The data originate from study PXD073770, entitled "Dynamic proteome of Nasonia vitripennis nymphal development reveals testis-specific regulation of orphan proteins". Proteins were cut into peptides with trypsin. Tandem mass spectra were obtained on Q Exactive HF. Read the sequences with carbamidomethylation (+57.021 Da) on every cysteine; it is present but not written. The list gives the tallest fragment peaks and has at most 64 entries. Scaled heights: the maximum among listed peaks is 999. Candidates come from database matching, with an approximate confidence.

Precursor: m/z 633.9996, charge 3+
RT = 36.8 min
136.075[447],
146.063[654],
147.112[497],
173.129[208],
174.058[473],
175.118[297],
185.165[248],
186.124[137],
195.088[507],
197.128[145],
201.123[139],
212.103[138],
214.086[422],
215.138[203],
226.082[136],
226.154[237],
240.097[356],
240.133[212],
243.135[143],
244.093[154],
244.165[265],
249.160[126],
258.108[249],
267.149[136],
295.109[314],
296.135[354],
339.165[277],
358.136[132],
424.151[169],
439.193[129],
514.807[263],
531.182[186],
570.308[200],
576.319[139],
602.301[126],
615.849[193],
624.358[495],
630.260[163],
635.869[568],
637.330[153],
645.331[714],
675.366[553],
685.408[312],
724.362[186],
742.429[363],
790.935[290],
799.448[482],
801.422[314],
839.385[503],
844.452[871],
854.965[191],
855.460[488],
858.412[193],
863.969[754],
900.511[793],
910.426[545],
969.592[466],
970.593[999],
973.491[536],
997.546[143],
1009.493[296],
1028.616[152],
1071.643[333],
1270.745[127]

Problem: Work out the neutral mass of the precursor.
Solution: That works out to 1898.977 Da: (m/z − 1.00728) × 3.

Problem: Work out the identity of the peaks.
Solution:
147.112	y1
675.366	y7
900.511	y9
1028.616	y10
514.807	y10²⁺
1270.745	y12
635.869	y12²⁺
685.408	y13²⁺
742.429	y14²⁺
799.448	y15²⁺
863.969	y16²⁺
576.319	y16³⁺
174.058	b1
531.182	b4
630.260	b5
790.935	y15-NH3²⁺
854.965	y16-H2O²⁺
855.460	y16-NH3²⁺
146.063	a1
358.136	internal ENN

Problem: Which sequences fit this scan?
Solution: (+42.01)-MENNVLEKPKPSSASVK
Probability: 99%